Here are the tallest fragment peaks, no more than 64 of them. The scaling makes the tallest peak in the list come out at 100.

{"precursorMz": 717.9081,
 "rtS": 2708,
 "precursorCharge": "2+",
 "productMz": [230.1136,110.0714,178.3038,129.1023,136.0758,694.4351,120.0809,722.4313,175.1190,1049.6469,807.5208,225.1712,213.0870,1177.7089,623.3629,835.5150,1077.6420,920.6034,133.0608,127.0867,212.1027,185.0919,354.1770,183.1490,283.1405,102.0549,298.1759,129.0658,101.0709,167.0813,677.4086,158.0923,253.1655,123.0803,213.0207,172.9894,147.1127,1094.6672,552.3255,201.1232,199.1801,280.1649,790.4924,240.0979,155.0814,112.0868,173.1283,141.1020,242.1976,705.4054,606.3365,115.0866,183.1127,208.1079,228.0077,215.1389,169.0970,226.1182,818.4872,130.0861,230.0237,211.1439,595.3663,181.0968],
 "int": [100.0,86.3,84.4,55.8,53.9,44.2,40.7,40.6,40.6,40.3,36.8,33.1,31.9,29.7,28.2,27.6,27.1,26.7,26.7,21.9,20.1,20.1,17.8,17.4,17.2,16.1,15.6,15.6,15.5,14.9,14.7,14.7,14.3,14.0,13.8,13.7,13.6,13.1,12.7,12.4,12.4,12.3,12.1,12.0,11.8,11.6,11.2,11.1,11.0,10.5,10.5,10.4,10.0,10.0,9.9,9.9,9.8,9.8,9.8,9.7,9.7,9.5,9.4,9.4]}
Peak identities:
230.1136: y2+
694.4351: a7+
722.4313: b7+
1049.6469: a10+
807.5208: a8+
213.0870: y2-NH3+
623.3629: b6+
835.5150: b8+
1077.6420: b10+
133.0608: y1+
212.1027: y2-H2O+
354.1770: internal PNAA
283.1405: internal PNA
102.0549: imm(E)
101.0709: imm(Q)
253.1655: b2-NH3+
552.3255: b5+
112.0868: imm(R-NH3)
242.1976: a2+
705.4054: b7-NH3+
606.3365: b6-NH3+
818.4872: b8-NH3+
595.3663: a6+
Peptide matches:
  RIPNAAVLLEQPN, probability 0.99
Error: +1.8 ppm
Share of listed intensity explained: 40%
Bond coverage: 7 of 12
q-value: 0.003
Measured neutral mass: 1433.802 Da
Order not fixed by the main ion series: R1-A5, L9-E10

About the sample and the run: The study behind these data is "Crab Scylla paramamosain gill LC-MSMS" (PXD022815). Species: Scylla paramamosain. Digestion enzyme: trypsin. Instrument: Orbitrap Fusion Lumos; fragmentation: HCD.